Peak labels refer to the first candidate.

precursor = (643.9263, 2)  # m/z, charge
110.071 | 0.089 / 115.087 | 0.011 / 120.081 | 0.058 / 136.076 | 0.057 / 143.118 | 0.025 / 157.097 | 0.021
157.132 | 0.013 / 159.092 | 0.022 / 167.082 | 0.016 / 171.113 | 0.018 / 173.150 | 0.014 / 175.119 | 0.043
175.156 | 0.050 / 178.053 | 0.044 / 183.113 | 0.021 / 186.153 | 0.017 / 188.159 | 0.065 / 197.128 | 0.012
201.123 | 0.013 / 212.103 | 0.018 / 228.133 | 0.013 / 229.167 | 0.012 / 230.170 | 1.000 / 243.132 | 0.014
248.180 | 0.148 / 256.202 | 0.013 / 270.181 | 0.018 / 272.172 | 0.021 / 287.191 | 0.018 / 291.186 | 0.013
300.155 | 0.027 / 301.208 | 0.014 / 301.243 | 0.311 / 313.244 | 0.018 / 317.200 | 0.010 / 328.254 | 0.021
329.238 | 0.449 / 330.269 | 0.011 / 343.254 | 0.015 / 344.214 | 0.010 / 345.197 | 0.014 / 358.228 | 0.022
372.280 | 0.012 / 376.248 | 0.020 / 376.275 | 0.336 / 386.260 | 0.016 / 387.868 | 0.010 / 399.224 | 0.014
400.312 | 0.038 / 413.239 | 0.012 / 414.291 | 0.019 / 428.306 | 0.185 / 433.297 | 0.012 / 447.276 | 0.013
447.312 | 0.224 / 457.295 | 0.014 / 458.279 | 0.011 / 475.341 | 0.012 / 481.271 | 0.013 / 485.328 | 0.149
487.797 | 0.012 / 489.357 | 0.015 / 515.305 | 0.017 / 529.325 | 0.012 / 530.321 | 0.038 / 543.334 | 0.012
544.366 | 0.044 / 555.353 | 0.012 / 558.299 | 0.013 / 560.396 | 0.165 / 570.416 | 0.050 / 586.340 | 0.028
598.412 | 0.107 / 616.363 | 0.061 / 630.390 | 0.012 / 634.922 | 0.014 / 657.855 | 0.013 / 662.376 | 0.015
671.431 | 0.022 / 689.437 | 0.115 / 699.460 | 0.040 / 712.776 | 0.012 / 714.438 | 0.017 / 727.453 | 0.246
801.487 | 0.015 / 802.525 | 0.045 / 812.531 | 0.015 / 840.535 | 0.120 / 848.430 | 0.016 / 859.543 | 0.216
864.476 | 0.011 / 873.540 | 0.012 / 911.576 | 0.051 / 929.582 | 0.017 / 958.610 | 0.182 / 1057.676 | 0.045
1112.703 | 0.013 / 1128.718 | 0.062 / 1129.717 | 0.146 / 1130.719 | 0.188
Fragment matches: [(376.275, "y1 +K[TMT6plex]"), (447.312, "y2 +A"), (560.396, "y3 +L"), (689.437, "y4 +E"), (802.525, "y5 +L"), (859.543, "y6 +G"), (958.610, "y7 +V"), (329.238, "b1 +[TMT6plex]-V"), (428.306, "b2 +V"), (485.328, "b3 +G"), (598.412, "b4 +L"), (727.453, "b5 +E"), (840.535, "b6 +L"), (911.576, "b7 +A"), (671.431, "y4-H2O"), (301.243, "a1"), (400.312, "a2"), (570.416, "a4"), (699.460, "a5"), (634.922, "precursor-H2O++"), (143.118, "internal GL-CO"), (157.097, "internal VG"), (171.113, "internal GL"), (243.132, "internal LE"), (270.181, "internal VGL"), (300.155, "internal GLE"), (399.224, "internal VGLE"), (413.239, "internal GLEL"), (230.170, "tag ion")]
Sequence: [TMT6plex]-VVGLELAK[TMT6plex] (prob. 99%)
Formula: C54[13C]8H109N11[15N]2O15
Monoisotopic mass: 1285.8375 Da
Error: +0.4 ppm
Intensity explained: 68%
Cleavages seen: 7 of 7
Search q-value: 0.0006
Observed mass: 1285.838 Da
Residues whose order the peaks leave open: none

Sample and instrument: Cleaved with trypsin.